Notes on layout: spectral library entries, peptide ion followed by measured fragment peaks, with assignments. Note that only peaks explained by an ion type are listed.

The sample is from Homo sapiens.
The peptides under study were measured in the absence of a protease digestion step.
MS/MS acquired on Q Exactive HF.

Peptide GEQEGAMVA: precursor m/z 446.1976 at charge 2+
72.082: 100 imm(V)
84.045: 3 imm(E-H2O)
101.071: 4 imm(Q)
104.053: 18 imm(M)
159.077: 10 a2+
187.071: 15 b2+
189.124: 17 y2+
258.109: 12 EGA internal
298.104: 4 b3-NH3+
315.130: 9 b3+
426.161: 7 b4-H2O+
554.222: 3 b6-H2O+
572.233: 10 b6+
Est. probability: 0.98

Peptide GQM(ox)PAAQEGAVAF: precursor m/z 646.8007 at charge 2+
101.072: 7 imm(Q)
120.081: 41 imm(F)
166.087: 100 y1+
186.087: 34 b2+
228.135: 17 GAV internal
237.124: 99 y2+
242.151: 25 AVA internal
333.124: 26 b3+
368.193: 29 PAAQ internal
386.167: 9 AQEG internal
497.237: 22 PAAQE internal
501.216: 8 b5+
572.252: 10 b6+
886.377: 75 b9+
940.388: 23 b10-NH3+
957.415: 96 b10+
Est. probability: 0.99